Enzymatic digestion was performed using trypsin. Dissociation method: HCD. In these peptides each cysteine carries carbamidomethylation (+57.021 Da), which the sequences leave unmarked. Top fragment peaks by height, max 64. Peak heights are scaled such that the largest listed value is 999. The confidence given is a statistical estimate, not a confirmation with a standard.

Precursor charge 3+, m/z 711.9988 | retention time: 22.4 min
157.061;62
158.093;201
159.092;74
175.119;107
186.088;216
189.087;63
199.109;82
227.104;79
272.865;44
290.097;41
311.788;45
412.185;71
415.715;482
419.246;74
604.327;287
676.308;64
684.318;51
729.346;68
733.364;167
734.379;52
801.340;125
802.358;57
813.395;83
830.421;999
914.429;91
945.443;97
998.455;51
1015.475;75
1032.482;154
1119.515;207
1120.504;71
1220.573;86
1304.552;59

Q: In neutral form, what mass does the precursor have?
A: Multiplying (m/z − 1.00728) by 3 gives a neutral mass of 2132.975 Da.

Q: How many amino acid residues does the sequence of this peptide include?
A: It contains 19 residues.

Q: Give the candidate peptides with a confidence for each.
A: NADNKEELTSSDPEGQIMR (prob. 99%)

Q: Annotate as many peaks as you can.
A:
175.119	y1
419.246	y3
604.327	y5
733.364	y6
830.421	y7
415.715	y7 2+
945.443	y8
1032.482	y9
1119.515	y10
1220.573	y11
186.088	b2
801.340	b7
914.429	b8
1015.475	b9
1304.552	b12
813.395	y7-NH3
998.455	b9-NH3
158.093	a2
189.087	internal TS
199.109	internal PE-CO
227.104	internal PE
290.097	internal SSD
412.185	internal PEGQ

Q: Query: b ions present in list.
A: b2, b7, b8, b9 and b12.

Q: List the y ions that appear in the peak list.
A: y1, y3, y5, y6, y7, y8, y9, y10 and y11.

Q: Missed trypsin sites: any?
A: missed=1; after K5.